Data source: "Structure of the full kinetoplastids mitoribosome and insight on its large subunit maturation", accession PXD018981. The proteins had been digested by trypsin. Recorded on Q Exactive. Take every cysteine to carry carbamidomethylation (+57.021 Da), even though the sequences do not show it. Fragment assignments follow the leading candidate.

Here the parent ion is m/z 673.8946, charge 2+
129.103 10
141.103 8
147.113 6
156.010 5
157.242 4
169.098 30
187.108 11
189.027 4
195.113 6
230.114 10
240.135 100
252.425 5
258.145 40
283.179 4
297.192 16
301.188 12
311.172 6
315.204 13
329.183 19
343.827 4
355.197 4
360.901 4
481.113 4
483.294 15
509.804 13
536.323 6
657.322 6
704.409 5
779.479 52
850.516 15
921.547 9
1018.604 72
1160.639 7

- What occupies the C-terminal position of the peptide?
  Lysine, K.

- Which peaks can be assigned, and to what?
  y1: 147.11
y3: 315.20
y5: 483.29
y8: 779.48
y9: 850.52
y10: 921.55
y11: 1018.60
y11^2+: 509.80
b2: 187.11
b3: 258.15
b4: 329.18
y1-18: 129.10
y3-18: 297.19
b2-18: 169.10
b3-18: 240.14
b4-18: 311.17
a4: 301.19
internal SAA: 230.11
internal PAAPAK: 536.32

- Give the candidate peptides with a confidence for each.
  - VSAAPAAPAKPAPAK, probability 0.99